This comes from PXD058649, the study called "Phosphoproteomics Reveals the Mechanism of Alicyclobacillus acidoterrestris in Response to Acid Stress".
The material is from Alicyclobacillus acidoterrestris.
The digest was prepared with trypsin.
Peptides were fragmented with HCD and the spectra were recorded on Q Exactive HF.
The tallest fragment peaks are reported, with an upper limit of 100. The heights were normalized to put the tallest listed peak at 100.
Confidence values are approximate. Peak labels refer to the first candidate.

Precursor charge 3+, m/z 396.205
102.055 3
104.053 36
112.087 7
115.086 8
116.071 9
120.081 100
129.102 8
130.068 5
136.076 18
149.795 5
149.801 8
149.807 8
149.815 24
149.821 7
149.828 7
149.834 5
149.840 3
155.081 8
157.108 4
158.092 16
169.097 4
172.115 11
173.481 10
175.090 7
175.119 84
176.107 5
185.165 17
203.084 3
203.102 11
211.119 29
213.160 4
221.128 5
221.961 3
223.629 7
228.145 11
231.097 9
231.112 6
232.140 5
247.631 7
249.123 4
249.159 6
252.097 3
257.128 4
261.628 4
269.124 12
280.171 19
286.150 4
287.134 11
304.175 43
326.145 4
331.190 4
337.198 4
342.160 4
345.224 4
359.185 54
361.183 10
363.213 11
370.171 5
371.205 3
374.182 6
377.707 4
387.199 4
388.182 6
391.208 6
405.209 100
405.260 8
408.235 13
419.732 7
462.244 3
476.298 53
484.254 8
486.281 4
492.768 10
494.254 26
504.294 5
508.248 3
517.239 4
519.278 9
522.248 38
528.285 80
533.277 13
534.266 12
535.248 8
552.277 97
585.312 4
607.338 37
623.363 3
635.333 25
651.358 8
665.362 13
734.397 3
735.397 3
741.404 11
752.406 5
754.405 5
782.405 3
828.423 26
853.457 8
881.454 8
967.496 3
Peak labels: 175.119 (y1), 405.209 (y3), 552.277 (y4), 665.362 (y5), 828.423 (y6), 492.768 (y7++), 528.285 (y8++), 203.084 (b2), 359.185 (b3), 522.248 (b4), 261.628 (b4++), 635.333 (b5), 782.405 (b6), 157.108 (y1-H2O), 158.092 (y1-NH3), 286.150 (y2-H2O), 287.134 (y2-NH3), 387.199 (y3-H2O), 388.182 (y3-NH3), 534.266 (y4-H2O), 535.248 (y4-NH3), 967.496 (y7-NH3), 484.254 (y7-NH3++), 519.278 (y8-H2O++), 342.160 (b3-NH3), 175.090 (a2), 331.190 (a3), 494.254 (a4), 607.338 (a5), 754.405 (a6), 203.102 (int(TE-CO)), 221.128 (int(FT-CO)), 228.145 (int(AR)), 231.097 (int(TE)), 231.112 (int(FT-H2O)), 249.123 (int(FT)), 391.208 (int(ARY)), 504.294 (int(ARYI)), 102.055 (immonium E), 104.053 (immonium M), 112.087 (immonium R-NH3), 120.081 (immonium F), 136.076 (immonium Y)
Match: MARYIFTER (prob. 99%)
PTMs: none
Calculated mass: 1185.5965 Da
Explained intensity: 65%
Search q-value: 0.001
Protein match: Small ribosomal subunit protein uS2 (rpsB, T0D3P8)
Position in protein: 27-35
Observed mass: 1185.593 Da
Residues whose order the peaks leave open: T7-E8